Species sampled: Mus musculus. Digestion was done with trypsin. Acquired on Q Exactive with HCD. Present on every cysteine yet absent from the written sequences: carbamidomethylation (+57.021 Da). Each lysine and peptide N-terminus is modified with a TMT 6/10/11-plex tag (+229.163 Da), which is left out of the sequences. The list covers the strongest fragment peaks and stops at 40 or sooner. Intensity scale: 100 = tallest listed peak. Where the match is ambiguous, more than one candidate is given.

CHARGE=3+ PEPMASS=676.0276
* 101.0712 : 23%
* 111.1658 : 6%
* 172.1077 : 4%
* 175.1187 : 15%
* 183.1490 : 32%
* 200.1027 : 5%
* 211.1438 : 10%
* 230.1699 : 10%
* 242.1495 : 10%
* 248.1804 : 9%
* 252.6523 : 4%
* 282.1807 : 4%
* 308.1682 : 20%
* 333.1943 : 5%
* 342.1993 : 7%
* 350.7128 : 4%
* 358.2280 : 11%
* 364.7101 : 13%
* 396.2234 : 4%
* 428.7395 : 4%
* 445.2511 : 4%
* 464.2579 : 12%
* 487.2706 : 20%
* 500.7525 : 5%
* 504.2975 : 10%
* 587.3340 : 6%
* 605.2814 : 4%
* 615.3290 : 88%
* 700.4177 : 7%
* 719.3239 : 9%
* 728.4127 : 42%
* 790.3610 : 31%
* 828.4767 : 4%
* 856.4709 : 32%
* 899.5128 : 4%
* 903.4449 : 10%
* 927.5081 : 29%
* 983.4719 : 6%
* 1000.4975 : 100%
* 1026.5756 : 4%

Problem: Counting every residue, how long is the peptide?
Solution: Residue count: 16.

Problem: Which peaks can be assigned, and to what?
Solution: y1 +R at 175.12, y4 +QAA at 445.25, y5 +C at 605.28, y6 +N at 719.32, y7 +A at 790.36, y8 +I at 903.44, y9 +P at 1000.50, y9²⁺ at 500.75, b1 +Q at 358.23, b2 +E at 487.27, b3 +Q at 615.33, b4 +I at 728.41, b5 +Q at 856.47, b6 +A at 927.51, b7 +V at 1026.58, y9-NH3 at 983.47, a3 at 587.33, a4 at 700.42, a5 at 828.48, a6 at 899.51, internal-QA-CO at 172.11, internal-PI-CO at 183.15, internal-QA at 200.10, internal-PI at 211.14, internal-QI at 242.15, internal-PIA at 282.18, internal-QAVP at 396.22, imm(Q) at 101.07, cleaved tag at 230.17

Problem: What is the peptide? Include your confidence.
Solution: QEQIQAVPIANCQAAR [99%]

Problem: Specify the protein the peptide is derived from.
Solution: Plectin (Plec, Q9QXS1), residues 1375 to 1390.

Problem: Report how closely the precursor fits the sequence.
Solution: Against the calculated m/z of 676.0282, the error is -0.9 ppm.